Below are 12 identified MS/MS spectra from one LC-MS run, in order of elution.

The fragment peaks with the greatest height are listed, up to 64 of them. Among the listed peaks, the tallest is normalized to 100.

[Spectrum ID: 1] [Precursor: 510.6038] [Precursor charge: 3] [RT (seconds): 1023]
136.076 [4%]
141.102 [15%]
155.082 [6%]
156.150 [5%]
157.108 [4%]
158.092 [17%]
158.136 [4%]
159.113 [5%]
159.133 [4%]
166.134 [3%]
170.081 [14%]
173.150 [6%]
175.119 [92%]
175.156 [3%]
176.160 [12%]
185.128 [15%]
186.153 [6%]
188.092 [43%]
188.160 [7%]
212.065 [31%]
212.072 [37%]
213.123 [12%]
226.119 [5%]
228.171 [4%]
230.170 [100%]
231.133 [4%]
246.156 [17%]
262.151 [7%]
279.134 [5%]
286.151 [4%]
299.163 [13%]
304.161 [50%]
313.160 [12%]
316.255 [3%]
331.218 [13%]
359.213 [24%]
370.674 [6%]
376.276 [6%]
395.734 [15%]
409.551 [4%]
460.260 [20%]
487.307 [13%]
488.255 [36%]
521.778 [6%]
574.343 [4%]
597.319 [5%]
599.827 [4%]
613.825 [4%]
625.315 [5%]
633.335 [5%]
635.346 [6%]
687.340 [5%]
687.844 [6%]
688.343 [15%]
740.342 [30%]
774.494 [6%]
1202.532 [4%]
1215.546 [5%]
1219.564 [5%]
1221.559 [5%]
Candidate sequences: {"(+229.16)-EEHDK(+229.16)EER": 0.99}
Elemental formula: C58[13C]8H106N16[15N]2O23 | Explained intensity: 55% | Residues whose order the peaks leave open: K5-E6
Peak annotations:
mz,ion
230.170,whole tag
175.119,y1
304.161,y2
488.255,b2
740.342,b4
359.213,b1
460.260,a2
158.092,y1-NH3
395.734,y4²⁺
331.218,a1
487.307,int. K(+229.16)E
313.160,b3²⁺
521.778,y6²⁺
370.674,b4²⁺
625.315,b3
597.319,a3
613.825,b6²⁺
286.151,y2-H2O
157.108,y1-H2O

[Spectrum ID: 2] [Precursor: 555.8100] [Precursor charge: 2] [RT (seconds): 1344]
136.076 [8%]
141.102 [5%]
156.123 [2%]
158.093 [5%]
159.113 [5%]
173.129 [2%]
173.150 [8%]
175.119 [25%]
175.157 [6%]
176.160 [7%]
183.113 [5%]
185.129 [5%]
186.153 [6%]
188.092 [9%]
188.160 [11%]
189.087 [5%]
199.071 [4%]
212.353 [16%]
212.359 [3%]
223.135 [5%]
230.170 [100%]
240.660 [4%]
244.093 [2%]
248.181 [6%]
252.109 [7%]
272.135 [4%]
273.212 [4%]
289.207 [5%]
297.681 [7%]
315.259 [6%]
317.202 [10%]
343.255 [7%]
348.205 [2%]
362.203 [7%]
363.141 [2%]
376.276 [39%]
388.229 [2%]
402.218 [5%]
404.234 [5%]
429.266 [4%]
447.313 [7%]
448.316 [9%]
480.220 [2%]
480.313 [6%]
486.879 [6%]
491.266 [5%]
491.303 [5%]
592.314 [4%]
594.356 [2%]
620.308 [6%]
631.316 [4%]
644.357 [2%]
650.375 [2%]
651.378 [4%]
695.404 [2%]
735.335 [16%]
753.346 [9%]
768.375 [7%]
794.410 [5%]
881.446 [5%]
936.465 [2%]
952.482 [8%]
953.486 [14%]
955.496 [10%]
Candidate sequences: {"(+229.16)-LHNEVNR": 0.90}
Elemental formula: C44[13C]4H80N15[15N]O14 | Explained intensity: 34% | Residues whose order the peaks leave open: V5-N6
Peak annotations:
mz,ion
230.170,whole tag
175.119,y1
768.375,y6
343.255,b1
362.203,b4²⁺
480.313,b2
315.259,a1
158.093,y1-NH3
272.135,y2-NH3
631.316,y5
594.356,b3
388.229,y3

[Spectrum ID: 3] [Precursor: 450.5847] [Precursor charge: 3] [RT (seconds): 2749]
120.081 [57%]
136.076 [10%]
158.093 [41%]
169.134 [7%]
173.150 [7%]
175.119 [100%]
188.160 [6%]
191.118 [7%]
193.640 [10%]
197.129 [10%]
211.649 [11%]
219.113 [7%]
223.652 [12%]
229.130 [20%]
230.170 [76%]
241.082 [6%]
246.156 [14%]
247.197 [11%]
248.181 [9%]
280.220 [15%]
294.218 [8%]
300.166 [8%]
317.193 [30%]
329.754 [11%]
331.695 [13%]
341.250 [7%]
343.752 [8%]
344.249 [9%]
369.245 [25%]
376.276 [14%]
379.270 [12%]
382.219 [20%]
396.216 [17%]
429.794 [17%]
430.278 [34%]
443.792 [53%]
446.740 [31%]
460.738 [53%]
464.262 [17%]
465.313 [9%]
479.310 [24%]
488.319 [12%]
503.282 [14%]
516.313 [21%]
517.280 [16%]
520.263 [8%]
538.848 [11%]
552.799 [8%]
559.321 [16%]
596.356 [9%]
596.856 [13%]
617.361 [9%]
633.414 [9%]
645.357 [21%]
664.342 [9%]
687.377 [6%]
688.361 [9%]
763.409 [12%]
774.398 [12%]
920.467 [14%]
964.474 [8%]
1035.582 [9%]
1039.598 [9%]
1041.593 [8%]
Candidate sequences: {"(+229.16)-RFEEELAAR": 0.99}
Elemental formula: C56[13C]4H97N16[15N]O18 | Explained intensity: 53% | Residues whose order the peaks leave open: F2-E3
Peak annotations:
mz,ion
175.119,y1
230.170,whole tag
120.081,F immonium
460.738,b5²⁺
158.093,y1-NH3
430.278,y4
317.193,y3
645.357,b3-NH3
516.313,b2-NH3
229.130,y2-NH3
396.216,b4²⁺
559.321,y5
517.280,b6²⁺
246.156,y2
920.467,b5
331.695,b3²⁺
774.398,b4-NH3
193.640,b1²⁺
688.361,y6
300.166,y3-NH3
552.799,b7²⁺
964.474,y8

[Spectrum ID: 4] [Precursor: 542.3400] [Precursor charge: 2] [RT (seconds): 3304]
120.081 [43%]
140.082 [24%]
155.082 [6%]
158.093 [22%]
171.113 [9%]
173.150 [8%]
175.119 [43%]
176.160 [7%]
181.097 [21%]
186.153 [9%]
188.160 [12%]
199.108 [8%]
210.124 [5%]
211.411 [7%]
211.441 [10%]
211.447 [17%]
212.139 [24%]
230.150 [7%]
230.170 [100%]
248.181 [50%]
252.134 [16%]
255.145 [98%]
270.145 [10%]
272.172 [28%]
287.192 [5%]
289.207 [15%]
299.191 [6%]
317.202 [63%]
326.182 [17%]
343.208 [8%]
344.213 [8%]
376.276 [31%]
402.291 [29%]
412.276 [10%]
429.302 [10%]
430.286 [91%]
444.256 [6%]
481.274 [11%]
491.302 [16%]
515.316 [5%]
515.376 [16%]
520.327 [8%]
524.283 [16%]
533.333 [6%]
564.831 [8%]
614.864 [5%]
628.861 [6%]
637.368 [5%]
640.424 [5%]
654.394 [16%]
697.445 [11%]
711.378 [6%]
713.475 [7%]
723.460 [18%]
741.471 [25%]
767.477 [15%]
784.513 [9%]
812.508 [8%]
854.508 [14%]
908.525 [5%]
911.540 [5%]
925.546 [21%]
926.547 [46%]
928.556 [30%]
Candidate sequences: {"(+229.16)-SILPTAPR": 0.98}
Elemental formula: C46[13C]4H87N12[15N]O13 | Explained intensity: 60% | Residues whose order the peaks leave open: L3-P4
Peak annotations:
mz,ion
230.170,whole tag
255.145,y2-NH3
430.286,b2
317.202,b1
175.119,y1
402.291,a2
272.172,y2
741.471,b5
158.093,y1-NH3
181.097,int. PT-H2O
723.460,b5-H2O
326.182,y3-NH3
515.376,a3
524.283,y5-NH3
654.394,y6
252.134,int. PTA-H2O
289.207,a1
767.477,y7
412.276,b2-H2O
270.145,int. PTA
171.113,int. PT-CO
784.513,a6
812.508,b6
199.108,int. PT
343.208,y3
713.475,a5
533.333,precursor-H2O²⁺
444.256,y4
640.424,b4
637.368,y6-NH3

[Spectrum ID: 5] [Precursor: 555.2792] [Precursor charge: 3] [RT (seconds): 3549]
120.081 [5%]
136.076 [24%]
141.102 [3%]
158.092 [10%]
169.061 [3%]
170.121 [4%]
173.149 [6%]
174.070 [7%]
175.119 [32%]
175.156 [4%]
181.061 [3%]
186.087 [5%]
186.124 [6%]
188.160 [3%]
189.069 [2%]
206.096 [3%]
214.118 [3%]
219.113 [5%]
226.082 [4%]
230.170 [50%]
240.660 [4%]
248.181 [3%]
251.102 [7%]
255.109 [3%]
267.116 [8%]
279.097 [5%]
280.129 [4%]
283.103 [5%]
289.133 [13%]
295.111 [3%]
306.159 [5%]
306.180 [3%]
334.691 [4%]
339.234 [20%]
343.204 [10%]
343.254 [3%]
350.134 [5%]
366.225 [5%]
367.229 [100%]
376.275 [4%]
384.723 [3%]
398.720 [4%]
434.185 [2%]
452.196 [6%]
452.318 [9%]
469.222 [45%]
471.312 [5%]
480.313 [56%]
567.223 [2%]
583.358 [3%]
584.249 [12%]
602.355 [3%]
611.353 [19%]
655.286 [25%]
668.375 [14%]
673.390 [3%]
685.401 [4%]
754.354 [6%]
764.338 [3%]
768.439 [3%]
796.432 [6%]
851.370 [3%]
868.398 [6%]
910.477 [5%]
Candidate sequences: {"(+229.16)-HIMGQNVADYMR": 0.99}
Elemental formula: C68[13C]4H115N20[15N]O20S2 | Explained intensity: 83% | Residues whose order the peaks leave open: none
Peak annotations:
mz,ion
367.229,b1
480.313,b2
230.170,whole tag
469.222,y3
175.119,y1
655.286,y5
136.076,Y immonium
339.234,a1
611.353,b3
668.375,b4
289.133,y2-NH3
584.249,y4
158.092,y1-NH3
452.318,a2
267.116,int. YM-CO
251.102,int. DY-CO
186.124,int. NV-CO
868.398,y7
796.432,b5
754.354,y6
452.196,y3-NH3
306.159,y2
350.134,int. ADY
186.087,int. GQ
910.477,b6
279.097,int. DY
398.720,b5²⁺
240.660,b2²⁺
334.691,b4²⁺
306.180,b3²⁺
768.439,a5
851.370,y7-NH3
214.118,int. NV
583.358,a3
295.111,int. YM
189.069,int. MG
567.223,y4-NH3

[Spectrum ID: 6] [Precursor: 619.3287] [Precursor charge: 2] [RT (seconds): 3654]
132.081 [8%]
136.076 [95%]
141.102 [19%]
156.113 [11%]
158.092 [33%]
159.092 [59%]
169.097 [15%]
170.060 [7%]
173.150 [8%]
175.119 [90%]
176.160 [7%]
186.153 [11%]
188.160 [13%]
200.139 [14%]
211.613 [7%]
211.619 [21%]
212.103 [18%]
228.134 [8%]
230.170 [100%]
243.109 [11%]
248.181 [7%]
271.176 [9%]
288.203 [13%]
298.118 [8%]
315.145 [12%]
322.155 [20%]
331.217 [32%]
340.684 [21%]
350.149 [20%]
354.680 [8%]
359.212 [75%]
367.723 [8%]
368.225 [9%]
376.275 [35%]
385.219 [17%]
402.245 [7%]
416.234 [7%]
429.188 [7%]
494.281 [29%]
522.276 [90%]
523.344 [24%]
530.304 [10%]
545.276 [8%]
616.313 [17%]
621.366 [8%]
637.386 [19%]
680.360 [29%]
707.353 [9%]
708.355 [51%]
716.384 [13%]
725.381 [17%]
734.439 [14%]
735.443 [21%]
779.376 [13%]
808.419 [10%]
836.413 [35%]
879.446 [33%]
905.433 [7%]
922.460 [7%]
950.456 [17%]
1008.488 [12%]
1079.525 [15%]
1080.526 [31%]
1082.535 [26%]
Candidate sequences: {"(+229.16)-EYWQNLR": 0.99}
Elemental formula: C54[13C]4H85N14[15N]O15 | Explained intensity: 66% | Residues whose order the peaks leave open: none
Peak annotations:
mz,ion
230.170,whole tag
136.076,Y immonium
522.276,b2
175.119,y1
359.212,b1
159.092,W immonium
708.355,b3
836.413,b4
879.446,y6
158.092,y1-NH3
331.217,a1
680.360,a3
494.281,a2
350.149,int. YW
322.155,int. YW-CO
950.456,b5
385.219,y3-NH3
200.139,int. NL-CO
716.384,y5
288.203,y2
315.145,int. WQ
243.109,int. QN
530.304,y4
808.419,a4
271.176,y2-NH3
228.134,int. NL
402.245,y3
922.460,a5
429.188,int. WQN

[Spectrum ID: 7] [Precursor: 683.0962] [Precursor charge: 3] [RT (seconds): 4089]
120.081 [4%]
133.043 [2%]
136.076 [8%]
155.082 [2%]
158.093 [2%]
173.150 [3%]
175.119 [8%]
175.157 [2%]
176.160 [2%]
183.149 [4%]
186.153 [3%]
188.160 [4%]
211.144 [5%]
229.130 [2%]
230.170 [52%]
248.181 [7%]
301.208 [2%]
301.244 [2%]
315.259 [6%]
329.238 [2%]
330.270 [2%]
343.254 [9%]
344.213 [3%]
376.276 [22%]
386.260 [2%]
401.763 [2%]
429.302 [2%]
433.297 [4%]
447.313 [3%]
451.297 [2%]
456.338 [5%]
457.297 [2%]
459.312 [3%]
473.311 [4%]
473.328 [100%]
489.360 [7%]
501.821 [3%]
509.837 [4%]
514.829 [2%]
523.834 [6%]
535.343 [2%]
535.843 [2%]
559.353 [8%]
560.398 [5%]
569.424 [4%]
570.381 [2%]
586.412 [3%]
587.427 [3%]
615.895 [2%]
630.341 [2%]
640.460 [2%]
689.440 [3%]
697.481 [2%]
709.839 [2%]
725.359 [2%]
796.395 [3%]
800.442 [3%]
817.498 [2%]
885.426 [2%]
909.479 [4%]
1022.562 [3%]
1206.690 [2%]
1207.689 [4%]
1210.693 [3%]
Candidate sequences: {"(+229.16)-K(+229.16)ISGTTALQEALK(+229.16)": 0.99}
Elemental formula: C83[13C]12H166N19[15N]3O26 | Explained intensity: 31% | Residues whose order the peaks leave open: I2-T5
Peak annotations:
mz,ion
230.170,whole tag
376.276,y1
559.353,b7²⁺
489.360,y2
523.834,b6²⁺
560.398,y3
473.311,b5²⁺
689.440,y4
587.427,b1
817.498,y5
615.895,b8²⁺
514.829,b6-H2O²⁺

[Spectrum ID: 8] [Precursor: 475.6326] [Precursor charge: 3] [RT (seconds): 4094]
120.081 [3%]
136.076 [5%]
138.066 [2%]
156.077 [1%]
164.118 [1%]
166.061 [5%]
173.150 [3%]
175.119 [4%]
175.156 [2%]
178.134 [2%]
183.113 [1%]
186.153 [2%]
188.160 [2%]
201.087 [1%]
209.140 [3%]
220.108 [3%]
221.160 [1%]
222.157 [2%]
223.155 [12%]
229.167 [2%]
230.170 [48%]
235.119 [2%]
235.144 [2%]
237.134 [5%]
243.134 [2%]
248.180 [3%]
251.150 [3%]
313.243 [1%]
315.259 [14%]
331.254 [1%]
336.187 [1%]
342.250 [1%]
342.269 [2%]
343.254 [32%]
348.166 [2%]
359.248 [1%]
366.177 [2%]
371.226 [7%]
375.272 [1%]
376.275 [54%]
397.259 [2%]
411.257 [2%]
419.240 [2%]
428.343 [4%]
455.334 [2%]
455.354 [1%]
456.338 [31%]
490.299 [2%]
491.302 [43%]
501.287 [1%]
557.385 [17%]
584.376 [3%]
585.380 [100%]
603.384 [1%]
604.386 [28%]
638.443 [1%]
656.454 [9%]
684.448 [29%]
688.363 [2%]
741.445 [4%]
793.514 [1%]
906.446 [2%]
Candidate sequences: {"(+229.16)-ILEVHIDK(+229.16)": 0.99}
Elemental formula: C60[13C]8H115N13[15N]2O17 | Explained intensity: 85% | Residues whose order the peaks leave open: none
Peak annotations:
mz,ion
585.380,b3
376.275,y1
230.170,whole tag
491.302,y2
343.254,b1
456.338,b2
684.448,b4
604.386,y3
557.385,a3
315.259,a1
223.155,int. HI-CO
656.454,a4
371.226,y4²⁺
237.134,int. VH
741.445,y4
428.343,a2
251.150,int. HI
209.140,int. VH-CO
411.257,b5²⁺
366.177,int. EVH
243.134,int. LE
348.166,int. EVH-H2O
359.248,y1-NH3

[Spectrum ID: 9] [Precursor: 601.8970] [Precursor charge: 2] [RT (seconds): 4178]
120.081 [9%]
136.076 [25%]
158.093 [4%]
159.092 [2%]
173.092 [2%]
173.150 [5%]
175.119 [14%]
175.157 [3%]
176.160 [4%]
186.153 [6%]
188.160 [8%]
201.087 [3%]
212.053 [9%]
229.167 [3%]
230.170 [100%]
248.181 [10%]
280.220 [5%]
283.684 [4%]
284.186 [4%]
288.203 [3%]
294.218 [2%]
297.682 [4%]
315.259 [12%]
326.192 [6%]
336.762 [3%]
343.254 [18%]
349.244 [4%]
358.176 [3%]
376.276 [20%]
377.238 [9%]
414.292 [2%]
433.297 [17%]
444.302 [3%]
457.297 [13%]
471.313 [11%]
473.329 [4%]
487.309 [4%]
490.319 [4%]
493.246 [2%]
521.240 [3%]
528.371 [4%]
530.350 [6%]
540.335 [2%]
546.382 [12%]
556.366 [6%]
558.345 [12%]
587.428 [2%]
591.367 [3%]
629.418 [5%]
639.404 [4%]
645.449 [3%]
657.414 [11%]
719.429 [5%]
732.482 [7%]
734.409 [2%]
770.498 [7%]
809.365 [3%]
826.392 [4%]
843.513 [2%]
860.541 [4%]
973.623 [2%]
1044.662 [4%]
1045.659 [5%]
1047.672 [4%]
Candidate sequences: {"(+229.16)-LQSVLGK(+229.16)": 0.99}
Elemental formula: C49[13C]8H101N11[15N]2O14 | Explained intensity: 53% | Residues whose order the peaks leave open: none
Peak annotations:
mz,ion
230.170,whole tag
376.276,y1
343.254,b1
433.297,y2
315.259,a1
558.345,b3
546.382,y3
657.414,b4
471.313,b2
732.482,y5
770.498,b5
530.350,a3
629.418,a4
528.371,y3-H2O
860.541,y6
639.404,b4-H2O
645.449,y4
540.335,b3-H2O
843.513,y6-NH3

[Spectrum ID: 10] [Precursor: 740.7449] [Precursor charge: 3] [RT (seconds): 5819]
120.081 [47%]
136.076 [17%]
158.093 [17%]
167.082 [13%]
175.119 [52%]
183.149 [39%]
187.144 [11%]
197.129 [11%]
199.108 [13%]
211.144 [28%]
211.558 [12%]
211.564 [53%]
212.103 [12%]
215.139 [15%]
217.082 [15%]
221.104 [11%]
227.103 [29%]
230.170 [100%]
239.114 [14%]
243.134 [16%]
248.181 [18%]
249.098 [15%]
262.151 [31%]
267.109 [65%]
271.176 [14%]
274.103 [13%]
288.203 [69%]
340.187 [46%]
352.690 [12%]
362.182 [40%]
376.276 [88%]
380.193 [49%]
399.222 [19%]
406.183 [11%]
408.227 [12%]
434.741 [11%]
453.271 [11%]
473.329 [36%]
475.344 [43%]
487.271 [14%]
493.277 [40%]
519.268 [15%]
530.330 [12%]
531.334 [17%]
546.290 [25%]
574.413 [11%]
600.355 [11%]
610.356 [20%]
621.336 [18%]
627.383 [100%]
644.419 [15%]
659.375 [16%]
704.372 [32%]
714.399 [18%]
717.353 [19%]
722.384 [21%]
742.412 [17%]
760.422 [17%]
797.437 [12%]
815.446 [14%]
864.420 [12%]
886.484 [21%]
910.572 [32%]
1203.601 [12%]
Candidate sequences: {"(+229.16)-QELNTAMSQVVDTVVK(+229.16)": 0.90}
Elemental formula: C90[13C]8H168N22[15N]2O31S | Explained intensity: 20% | Residues whose order the peaks leave open: Q1-E2, M7-T13
Peak annotations:
mz,ion
230.170,whole tag
376.276,y1
475.344,y2
886.484,b6
714.399,b4
815.446,b5
487.271,b2
797.437,b5-H2O
600.355,b3
574.413,y3

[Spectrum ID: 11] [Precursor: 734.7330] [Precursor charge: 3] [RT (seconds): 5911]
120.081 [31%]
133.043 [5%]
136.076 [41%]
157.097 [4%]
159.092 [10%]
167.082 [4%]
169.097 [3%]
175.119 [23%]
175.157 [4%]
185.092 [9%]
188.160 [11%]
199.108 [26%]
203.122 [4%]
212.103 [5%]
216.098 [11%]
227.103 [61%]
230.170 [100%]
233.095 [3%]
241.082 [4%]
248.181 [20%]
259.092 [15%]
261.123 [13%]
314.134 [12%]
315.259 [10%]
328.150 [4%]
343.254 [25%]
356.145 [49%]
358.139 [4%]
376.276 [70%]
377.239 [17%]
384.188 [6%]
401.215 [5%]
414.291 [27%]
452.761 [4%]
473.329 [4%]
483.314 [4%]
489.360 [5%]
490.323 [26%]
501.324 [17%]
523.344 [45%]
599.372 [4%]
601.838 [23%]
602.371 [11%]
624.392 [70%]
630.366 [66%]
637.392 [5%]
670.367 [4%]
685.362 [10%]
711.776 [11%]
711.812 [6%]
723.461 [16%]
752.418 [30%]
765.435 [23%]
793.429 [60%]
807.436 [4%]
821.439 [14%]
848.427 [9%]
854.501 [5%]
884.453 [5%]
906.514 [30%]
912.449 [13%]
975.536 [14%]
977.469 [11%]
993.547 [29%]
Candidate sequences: {"(+229.16)-LASEYLSPEEMVTFK(+229.16)": 0.99}
Elemental formula: C95[13C]8H162N18[15N]2O30S | Explained intensity: 72% | Residues whose order the peaks leave open: P8-E10
Peak annotations:
mz,ion
230.170,whole tag
376.276,y1
624.392,y3
630.366,b4
227.103,int. PE
793.429,b5
356.145,int. PEE
523.344,y2
136.076,Y immonium
120.081,F immonium
906.514,b6
993.547,b7
414.291,b2
199.108,int. PE-CO
343.254,b1
765.435,a5
501.324,b3
723.461,y4
259.092,int. EE
975.536,b7-H2O
314.134,int. SPE
602.371,a4
315.259,a1
185.092,int. SP
854.501,y5
157.097,int. SP-CO
167.082,int. SP-H2O
473.329,a3
241.082,int. EE-H2O
483.314,b3-H2O

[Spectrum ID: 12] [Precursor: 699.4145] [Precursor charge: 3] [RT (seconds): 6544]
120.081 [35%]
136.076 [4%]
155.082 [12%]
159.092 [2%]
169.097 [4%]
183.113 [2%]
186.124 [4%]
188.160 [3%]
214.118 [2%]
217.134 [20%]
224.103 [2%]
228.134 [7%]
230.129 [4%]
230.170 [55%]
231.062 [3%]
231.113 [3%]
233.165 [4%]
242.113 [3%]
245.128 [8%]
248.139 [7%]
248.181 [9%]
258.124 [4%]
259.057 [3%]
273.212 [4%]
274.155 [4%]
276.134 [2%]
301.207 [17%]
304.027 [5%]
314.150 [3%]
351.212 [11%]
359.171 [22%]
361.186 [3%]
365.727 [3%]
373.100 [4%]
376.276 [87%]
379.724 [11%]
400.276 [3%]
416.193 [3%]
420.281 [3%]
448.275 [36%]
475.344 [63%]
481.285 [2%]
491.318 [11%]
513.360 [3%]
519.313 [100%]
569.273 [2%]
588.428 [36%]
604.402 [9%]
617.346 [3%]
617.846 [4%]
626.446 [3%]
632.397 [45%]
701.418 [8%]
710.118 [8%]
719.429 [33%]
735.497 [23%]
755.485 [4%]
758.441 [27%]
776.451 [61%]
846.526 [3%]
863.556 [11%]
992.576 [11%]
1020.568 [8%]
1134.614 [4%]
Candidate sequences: {"(+229.16)-AFAISGPFNVQFLVK(+229.16)": 0.99}
Elemental formula: C96[13C]8H160N20[15N]2O23 | Explained intensity: 87% | Residues whose order the peaks leave open: P7-F8
Peak annotations:
mz,ion
519.313,b3
376.276,y1
475.344,y2
776.451,b6
230.170,whole tag
632.397,b4
588.428,y3
448.275,b2
120.081,F immonium
719.429,b5
758.441,b6-H2O
735.497,y4
359.171,int. PFN
217.134,int. PF-CO
301.207,b1
155.082,int. GP
992.576,a8
863.556,y5
491.318,a3
604.402,a4
701.418,b5-H2O
1020.568,b8
245.128,int. PF
228.134,int. VQ
248.139,int. QF-CO
186.124,int. NV-CO
1134.614,b9
273.212,a1
416.193,int. GPFN
361.186,int. FNV
242.113,int. SGP
846.526,y5-NH3
420.281,a2
224.103,int. SGP-H2O
276.134,int. QF
214.118,int. NV

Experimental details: The sample analysed here came from Mus musculus. Sample conditions: material: liver. The proteins were cleaved with trypsin. MS instrument: Q Exactive HF.